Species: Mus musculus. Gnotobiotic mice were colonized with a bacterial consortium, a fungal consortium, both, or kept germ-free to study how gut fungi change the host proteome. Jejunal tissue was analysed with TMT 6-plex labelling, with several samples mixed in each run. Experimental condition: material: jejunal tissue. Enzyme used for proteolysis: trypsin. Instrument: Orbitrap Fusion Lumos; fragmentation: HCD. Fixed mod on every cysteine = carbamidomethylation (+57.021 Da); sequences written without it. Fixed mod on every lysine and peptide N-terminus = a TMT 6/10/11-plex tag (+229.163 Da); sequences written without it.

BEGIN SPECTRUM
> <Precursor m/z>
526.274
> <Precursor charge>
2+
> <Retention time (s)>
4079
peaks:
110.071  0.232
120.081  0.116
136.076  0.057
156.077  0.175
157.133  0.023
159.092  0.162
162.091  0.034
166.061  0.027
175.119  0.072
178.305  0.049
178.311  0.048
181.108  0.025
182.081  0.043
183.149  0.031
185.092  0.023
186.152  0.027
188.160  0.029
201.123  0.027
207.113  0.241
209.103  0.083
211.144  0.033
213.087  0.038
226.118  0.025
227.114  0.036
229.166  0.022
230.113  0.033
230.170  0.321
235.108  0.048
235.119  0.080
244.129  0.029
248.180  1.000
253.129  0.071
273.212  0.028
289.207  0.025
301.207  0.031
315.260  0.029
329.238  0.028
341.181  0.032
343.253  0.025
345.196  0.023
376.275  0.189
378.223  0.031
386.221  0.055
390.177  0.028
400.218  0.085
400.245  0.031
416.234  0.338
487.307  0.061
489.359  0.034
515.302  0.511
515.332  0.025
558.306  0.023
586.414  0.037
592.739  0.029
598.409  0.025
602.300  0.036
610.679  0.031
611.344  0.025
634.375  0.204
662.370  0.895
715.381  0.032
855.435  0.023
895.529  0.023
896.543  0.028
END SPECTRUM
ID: ADVFHAY
Certainty: 0.95
PTMs: only the fixed ones
Chemical formula: C47[13C]4H71N10[15N]O13
Explained intensity: 48%
Bond coverage: 6 of 6
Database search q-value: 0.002
Taxon: Mus musculus
Measured neutral mass: 1050.533 Da
Specificity: one end was not made by the enzyme
Order not shown by the fragments: none
Fragment assignments: b4 = 662.370 | b3 = 515.302 | b2 = 416.234 | cleaved tag = 230.170 | immonium H = 110.071 | a4 = 634.375 | immonium F = 120.081 | b5++ = 400.218 | a3 = 487.307 | immonium Y = 136.076 | y2-H2O = 235.108 | y1 = 182.081 | b1 = 301.207 | a1 = 273.212 | y3 = 390.177